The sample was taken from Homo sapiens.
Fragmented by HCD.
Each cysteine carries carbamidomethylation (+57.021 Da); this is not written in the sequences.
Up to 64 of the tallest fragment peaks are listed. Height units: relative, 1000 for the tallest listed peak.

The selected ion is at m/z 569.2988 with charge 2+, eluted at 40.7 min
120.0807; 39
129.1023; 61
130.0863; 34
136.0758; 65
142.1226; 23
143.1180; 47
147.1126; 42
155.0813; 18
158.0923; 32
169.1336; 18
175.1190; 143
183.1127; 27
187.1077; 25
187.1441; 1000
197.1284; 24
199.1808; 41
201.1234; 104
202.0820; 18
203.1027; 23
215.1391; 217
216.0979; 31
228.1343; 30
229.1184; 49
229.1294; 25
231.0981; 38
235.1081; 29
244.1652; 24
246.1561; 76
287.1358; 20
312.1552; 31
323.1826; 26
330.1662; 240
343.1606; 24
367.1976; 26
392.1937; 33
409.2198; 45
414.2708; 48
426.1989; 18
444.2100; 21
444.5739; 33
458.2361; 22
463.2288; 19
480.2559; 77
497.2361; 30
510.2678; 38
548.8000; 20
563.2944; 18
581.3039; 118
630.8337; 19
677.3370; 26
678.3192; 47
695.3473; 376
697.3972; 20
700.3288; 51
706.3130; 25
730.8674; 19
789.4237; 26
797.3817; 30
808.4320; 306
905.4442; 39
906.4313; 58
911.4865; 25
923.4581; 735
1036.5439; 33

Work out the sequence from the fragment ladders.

The precursor is at m/z 569.2988, its charge is 2+, and its neutral mass is 1136.583 Da.

Series: y; read from: C-terminus; start: water plus a proton (19.018):
y1 175.1190: +156.1012 = R
y2 246.1561: +71.0371 = A
y3 409.2198: +163.0637 = Y
y4 480.2559: +71.0361 = A
y5 581.3039: +101.0480 = T
y6 695.3473: +114.0434 = N
y7 808.4320: +113.0847 = L/I
y8 923.4581: +115.0261 = D
y9 1036.5439: +113.0858 = L/I
Interval from the last y ion to the full peptide (MH+): 101.05 = T

With a proton (1.007) as the starting point, the b ladder from the N-terminus reads:
b2 215.1391: +214.1318 = a gap, perhaps L/I + T
b3 330.1662: +115.0271 = D

Peptide: TLDINTAYAR | calculated mass: 1136.583 Da. Note that the steps do not separate L from I.

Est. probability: 0.99
Fragment assignments: 136.0758 [imm(Y)], 158.0923 [y1-NH3], 175.1190 [y1], 187.1441 [a2], 197.1284 [b2-H2O], 201.1234 [int. LD-CO], 215.1391 [b2], 216.0979 [int. NT], 228.1343 [int. IN], 229.1184 [int. LD], 229.1294 [y2-NH3], 235.1081 [int. AY], 246.1561 [y2], 287.1358 [int. NTA], 312.1552 [b3-H2O], 330.1662 [b3], 343.1606 [int. DIN], 392.1937 [y3-NH3], 409.2198 [y3], 444.2100 [int. DINT], 463.2288 [y4-NH3], 480.2559 [y4], 563.2944 [y5-H2O], 581.3039 [y5], 677.3370 [y6-H2O], 678.3192 [y6-NH3], 695.3473 [y6], 808.4320 [y7], 905.4442 [y8-H2O], 906.4313 [y8-NH3], 923.4581 [y8], 1036.5439 [y9]